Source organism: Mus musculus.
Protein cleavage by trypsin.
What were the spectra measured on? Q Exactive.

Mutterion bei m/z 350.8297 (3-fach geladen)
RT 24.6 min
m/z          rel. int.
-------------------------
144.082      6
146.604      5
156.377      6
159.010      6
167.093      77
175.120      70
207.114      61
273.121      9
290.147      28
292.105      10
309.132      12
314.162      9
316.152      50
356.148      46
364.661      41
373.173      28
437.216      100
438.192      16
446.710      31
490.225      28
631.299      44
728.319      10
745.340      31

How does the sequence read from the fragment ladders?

The uncharged mass of the precursor at m/z 350.8297 (3+) is 1049.467 Da.

y series (read from the C-terminus; start 19.018, water plus a proton):
y1 175.120: +156.102 = R
y2 290.147: +115.027 = D
y3 437.216: +147.069 = F
y4 631.299: +194.083 = H(+57.02)
y5 745.340: +114.041 = N
Gap from the last y ion to MH+: 305.13 = unidentified residues

So far the sequence reads [305.13]NH[+57.0215]FDR, with masses in place of the unread parts.

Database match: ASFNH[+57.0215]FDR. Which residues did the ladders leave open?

ASF weighs 305.138, for the gap of 305.13.
Whole peptide: calculated 1049.468 Da, measured 1049.467.

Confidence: very likely
Fragment ions: 175.120 [y1]; 290.147 [y2]; 437.216 [y3]; 631.299 [y4]; 316.152 [y4++]; 745.340 [y5]; 373.173 [y5++]; 446.710 [y6++]; 490.225 [y7++]; 273.121 [y2-NH3]; 728.319 [y5-NH3]; 364.661 [y5-NH3++]; 438.192 [y6-NH3++]; 309.132 [internal-NH[+57.0215]]